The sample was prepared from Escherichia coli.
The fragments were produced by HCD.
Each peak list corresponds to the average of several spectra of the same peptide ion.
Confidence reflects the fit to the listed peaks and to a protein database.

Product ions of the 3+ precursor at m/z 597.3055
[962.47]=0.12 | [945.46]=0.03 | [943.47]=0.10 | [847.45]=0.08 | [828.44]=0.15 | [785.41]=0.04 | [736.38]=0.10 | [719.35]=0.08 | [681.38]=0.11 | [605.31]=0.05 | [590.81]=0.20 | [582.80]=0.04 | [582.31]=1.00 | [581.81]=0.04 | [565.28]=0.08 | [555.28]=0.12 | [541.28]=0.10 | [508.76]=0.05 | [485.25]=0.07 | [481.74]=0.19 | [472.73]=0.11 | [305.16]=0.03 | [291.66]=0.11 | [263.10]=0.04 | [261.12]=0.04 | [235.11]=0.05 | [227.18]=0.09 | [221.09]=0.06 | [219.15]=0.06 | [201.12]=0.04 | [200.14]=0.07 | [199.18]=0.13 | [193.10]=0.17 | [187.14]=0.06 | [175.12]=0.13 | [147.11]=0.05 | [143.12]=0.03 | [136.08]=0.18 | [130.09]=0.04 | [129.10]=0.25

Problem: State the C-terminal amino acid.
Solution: Arginine, R.

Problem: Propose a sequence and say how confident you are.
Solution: GYVRENKDFVPYFR (near certain, 99%)

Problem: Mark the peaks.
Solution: 136.08 is imm(Y), 175.12 is y(1), 193.10 is a(2), 221.09 is b(2), 235.11 is internal-DF-CO, 261.12 is internal-PY, 263.10 is internal-DF, 291.66 is y(4)++, 305.16 is y(2)-NH3, 472.73 is b(8)-H2O++, 481.74 is b(8)++, 485.25 is y(3), 555.28 is b(9)++, 565.28 is y(4)-NH3, 582.31 is y(4), 605.31 is b(5), 681.38 is y(5), 719.35 is b(6), 785.41 is y(12)++, 828.44 is y(6), 847.45 is b(7), 943.47 is y(7), 962.47 is b(8)

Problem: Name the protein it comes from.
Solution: Phosphoenolpyruvate carboxylase (ppc, P00864), residues 670 to 683.